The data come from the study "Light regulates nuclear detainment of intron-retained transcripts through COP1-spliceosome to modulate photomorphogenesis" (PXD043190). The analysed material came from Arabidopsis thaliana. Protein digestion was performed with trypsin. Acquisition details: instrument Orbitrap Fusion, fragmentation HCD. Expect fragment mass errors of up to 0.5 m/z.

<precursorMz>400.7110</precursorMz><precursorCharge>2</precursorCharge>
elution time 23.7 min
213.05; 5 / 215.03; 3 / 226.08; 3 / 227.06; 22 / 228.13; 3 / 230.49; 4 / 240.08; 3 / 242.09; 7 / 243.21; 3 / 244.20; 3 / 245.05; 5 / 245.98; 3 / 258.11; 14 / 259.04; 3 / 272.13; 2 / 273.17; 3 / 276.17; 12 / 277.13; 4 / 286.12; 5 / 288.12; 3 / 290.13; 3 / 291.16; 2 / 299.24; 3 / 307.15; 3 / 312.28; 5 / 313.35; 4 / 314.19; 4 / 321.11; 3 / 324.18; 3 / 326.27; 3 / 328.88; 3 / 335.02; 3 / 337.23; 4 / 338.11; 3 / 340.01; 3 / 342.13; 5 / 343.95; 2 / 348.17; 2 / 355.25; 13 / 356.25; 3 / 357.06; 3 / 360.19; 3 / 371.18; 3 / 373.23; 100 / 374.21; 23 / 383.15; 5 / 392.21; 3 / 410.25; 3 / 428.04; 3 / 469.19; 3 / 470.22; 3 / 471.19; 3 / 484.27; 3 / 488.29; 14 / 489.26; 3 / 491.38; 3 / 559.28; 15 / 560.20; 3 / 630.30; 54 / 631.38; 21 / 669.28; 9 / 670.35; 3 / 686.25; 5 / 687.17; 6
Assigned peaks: 242.09 b3 | 258.11 y2-18 | 276.17 y2 | 355.25 y3-18 | 373.23 y3 | 374.21 y3 isotope | 410.25 b5-18 | 470.22 y4-18 | 488.29 y4 | 489.26 y4 isotope | 559.28 y5 | 560.20 y5 isotope | 630.30 y6 | 631.38 y6 isotope
Candidate peptides:
  GLAADPEK (prob. 98%)
Modifications: none | Molecular formula: C34H57N9O13 | Precursor error: -0.2 ppm | Residues whose order the peaks leave open: G1-L2, E7-K8